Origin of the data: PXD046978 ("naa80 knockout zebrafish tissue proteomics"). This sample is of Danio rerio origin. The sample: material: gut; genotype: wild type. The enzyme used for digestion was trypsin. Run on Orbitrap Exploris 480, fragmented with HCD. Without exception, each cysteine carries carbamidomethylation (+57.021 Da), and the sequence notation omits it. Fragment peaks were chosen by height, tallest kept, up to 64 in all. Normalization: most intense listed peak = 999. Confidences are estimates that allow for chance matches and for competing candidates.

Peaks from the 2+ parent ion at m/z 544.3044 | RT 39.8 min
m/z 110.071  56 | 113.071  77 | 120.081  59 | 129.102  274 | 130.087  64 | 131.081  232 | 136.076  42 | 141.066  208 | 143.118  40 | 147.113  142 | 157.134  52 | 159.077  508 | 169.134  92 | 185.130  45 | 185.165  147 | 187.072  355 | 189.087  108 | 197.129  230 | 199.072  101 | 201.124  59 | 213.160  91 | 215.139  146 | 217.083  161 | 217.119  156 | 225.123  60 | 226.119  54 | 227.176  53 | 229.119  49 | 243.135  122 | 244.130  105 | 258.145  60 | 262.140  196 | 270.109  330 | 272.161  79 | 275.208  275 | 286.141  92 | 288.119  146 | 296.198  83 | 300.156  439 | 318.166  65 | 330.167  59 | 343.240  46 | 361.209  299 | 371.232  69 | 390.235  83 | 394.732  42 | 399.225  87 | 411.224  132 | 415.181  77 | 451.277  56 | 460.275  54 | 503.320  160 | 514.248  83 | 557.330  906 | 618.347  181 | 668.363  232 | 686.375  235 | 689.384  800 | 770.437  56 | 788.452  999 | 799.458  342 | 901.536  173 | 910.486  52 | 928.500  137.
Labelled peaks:
147.11 y1+
275.21 y2+
390.24 y3+
503.32 y4+
618.35 y5+
689.38 y6+
788.45 y7+
394.73 y7++
901.54 y8+
451.28 y8++
187.07 b2+
300.16 b3+
399.23 b4+
129.10 y1-H2O+
130.09 y1-NH3+
770.44 y7-H2O+
159.08 a2+
272.16 a3+
371.23 a4+
157.13 int AI-CO
185.13 int AI
185.17 int IV-CO
201.12 int DL-CO
213.16 int IV
229.12 int DL
244.13 int DK
286.14 int VAD
415.18 int ADLD
Candidate peptides:
* DAIVADLDKK (confidence 0.99)
Mods: none
Calculated monoisotopic mass: 1086.5921 Da
Error: +2.0 ppm
Bond coverage: 8 of 9
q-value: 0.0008
Protein: Coatomer subunit epsilon (cope, Q5U3E8)
Organism: Danio rerio
Precursor neutral mass: 1086.594 Da